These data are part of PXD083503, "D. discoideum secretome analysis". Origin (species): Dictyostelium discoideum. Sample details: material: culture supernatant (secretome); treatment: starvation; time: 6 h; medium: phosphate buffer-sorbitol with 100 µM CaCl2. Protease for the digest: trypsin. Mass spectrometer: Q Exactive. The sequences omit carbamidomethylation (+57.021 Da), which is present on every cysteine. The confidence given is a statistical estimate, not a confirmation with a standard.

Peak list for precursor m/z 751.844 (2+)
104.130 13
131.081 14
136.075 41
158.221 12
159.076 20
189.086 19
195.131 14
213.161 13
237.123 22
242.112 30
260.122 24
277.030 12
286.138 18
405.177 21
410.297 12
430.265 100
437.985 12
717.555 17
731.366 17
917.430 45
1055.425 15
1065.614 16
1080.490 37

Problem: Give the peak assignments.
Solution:
  430.265 y4
  731.366 y6
  917.430 y8
  1080.490 y9
  159.076 b2
  260.122 b3
  242.112 b3-H2O
  405.177 b4-H2O
  131.081 a2
  136.075 Imm-Y

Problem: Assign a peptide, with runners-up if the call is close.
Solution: SATYYGEWDPSVK
How sure: 99%

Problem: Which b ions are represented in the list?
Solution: b2 and b3.

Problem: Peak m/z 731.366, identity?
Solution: The peak at m/z 731.366 is the ion y6, which here means the last 6 residues (WDPSVK), charge 1+.

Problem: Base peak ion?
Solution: The signal at m/z 430.265 corresponds to y4, namely the last 4 residues (PSVK), charge 1+.